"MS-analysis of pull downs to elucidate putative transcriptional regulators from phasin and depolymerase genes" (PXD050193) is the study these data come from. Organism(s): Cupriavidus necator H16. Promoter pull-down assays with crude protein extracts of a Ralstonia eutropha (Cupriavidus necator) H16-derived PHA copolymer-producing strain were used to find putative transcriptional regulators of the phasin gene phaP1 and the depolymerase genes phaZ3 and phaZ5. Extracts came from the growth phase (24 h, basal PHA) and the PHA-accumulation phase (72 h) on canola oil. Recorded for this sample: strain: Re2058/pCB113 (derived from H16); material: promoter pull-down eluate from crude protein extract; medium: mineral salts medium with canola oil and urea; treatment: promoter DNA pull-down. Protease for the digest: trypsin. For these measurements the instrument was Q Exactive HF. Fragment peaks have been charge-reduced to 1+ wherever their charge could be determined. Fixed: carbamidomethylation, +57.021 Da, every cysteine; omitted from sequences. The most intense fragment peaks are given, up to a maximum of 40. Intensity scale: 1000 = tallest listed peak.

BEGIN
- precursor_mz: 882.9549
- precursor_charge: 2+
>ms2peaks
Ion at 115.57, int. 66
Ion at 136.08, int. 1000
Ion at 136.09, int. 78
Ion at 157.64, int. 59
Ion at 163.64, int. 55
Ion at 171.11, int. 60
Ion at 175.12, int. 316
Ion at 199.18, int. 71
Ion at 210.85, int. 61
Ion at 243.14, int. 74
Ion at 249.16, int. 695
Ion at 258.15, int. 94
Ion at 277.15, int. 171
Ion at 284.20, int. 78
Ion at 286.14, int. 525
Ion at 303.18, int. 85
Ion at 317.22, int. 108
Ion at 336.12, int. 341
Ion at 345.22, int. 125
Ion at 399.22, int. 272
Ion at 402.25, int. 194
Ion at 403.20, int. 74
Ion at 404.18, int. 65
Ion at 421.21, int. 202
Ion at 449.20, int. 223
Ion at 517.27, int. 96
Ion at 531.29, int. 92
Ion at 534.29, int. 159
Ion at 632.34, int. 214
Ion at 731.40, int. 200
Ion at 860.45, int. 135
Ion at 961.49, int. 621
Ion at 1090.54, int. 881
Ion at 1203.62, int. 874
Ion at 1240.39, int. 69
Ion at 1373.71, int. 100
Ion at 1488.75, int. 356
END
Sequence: IYDGLLETEVTEVQR [99%]
Backbone bonds with an ion: 13 of 14
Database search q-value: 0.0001
Taxon: Cupriavidus necator
Precursor neutral mass: 1763.895 Da
Order taken from the database: I1-Y2
Peak identities:
immonium Y: 136.08
int. GL: 171.11
y1: 175.12
a2: 249.16
b2: 277.15
int. GLL: 284.20
int. DGL: 286.14
y2: 303.18
int. YDG: 336.12
int. DGLL: 399.22
y3: 402.25
a4: 421.21
b4: 449.20
y4: 531.29
y5: 632.34
y6: 731.40
y7: 860.45
y8: 961.49
y9: 1090.54
y10: 1203.62
y12: 1373.71
y13: 1488.75